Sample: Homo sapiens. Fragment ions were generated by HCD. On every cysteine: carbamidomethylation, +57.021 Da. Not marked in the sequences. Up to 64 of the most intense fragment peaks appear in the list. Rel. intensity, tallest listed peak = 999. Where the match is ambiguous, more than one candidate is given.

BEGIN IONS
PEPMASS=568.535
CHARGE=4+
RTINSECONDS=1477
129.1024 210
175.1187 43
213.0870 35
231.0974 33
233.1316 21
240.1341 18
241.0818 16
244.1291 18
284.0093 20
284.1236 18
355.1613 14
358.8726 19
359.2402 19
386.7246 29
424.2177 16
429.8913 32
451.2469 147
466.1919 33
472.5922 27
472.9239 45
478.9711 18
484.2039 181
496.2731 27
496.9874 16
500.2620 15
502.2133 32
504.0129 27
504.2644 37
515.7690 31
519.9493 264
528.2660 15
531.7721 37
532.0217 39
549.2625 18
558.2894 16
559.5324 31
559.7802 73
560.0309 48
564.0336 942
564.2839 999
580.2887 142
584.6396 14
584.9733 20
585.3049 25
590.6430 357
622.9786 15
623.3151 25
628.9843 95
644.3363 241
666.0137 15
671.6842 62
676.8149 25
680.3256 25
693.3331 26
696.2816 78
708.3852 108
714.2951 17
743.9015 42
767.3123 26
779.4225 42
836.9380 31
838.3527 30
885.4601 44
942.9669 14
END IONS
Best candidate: EEKDPDAAKKEEERQEALR
Assignment confidence: 99%
Also possible: none
Modifications: none
Elemental formula: C93H155N29O37
Backbone bonds with an ion: 14 of 18
Taxon: Homo sapiens
Precursor neutral mass: 2270.111 Da
Fragment assignments: y1 175.1187; int(DP) 213.0870; a2 231.0974; b2-H2O 241.0818; int(KD) 244.1291; int(PDA) 284.1236; int(PDAA) 355.1613; y3 359.2402; y6^2+ 386.7246; y10^3+ 429.8913; y7^2+ 451.2469; y11^3+ 472.5922; y11^3+ isotope 472.9239; b4-H2O 484.2039; y12^3+ 496.2731; b4 502.2133; y17^4+ 504.0129; y17^4+ isotope 504.2644; y8^2+ 515.7690; y13^3+ 519.9493; y14^3+ 558.2894; precursor-H2O^4+ 564.0336; precursor-NH3^4+ 564.2839; y9^2+ 580.2887; y15^3+ 590.6430; y16^3+ 628.9843; y10^2+ 644.3363; y17^3+ 671.6842; b12-H2O^2+ 676.8149; b6-H2O 696.2816; y11^2+ 708.3852; b6 714.2951; y12^2+ 743.9015; y13^2+ 779.4225; y14^2+ 836.9380; b8-H2O 838.3527; y15^2+ 885.4601; y16^2+ 942.9669